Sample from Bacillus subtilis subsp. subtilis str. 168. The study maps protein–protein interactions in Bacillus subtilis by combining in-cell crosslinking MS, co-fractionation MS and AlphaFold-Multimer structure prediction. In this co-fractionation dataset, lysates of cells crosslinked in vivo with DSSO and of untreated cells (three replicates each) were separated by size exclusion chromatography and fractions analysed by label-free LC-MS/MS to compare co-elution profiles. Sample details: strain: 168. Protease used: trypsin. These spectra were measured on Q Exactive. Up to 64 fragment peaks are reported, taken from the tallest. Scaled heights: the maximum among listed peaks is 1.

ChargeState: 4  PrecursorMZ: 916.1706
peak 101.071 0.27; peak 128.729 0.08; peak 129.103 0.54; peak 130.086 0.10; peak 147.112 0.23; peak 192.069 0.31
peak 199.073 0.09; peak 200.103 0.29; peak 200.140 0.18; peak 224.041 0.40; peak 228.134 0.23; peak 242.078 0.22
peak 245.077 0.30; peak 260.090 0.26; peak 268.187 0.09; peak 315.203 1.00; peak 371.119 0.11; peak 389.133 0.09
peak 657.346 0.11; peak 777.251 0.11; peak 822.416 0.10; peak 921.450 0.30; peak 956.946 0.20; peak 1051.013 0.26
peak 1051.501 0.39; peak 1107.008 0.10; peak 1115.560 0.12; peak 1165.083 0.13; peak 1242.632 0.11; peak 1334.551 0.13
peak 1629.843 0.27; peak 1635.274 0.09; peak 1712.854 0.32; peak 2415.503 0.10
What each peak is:
- 147.112: y1
- 315.203: y3
- 657.346: y6
- 1242.632: y11
- 1712.854: y16
- 921.450: y17^2
- 1051.013: y20^2
- 260.090: b3
- 389.133: b4
- 777.251: b8
- 1334.551: b13
- 129.103: y1-H2O
- 130.086: y1-NH3
- 200.140: y2-H2O
- 242.078: b3-H2O
- 371.119: b4-H2O
- 200.103: AQ internal
- 228.134: QV internal
- 245.077: DE internal
- 101.071: imm Q
Call: GSDESDDAKTEAQVQSTAEAGQDVAKEEQAQE[Methyl]PAK, long shot; GSDESDDAKTEAQVQSTAEAGQDVAKE[Methyl]EQAQEPAK, long shot; GSDESDDAKTEAQVQSTAEAGQDVAKEE[Methyl]QAQEPAK, long shot
The fragments leave the site open.
Precursor neutral mass: 3660.653 Da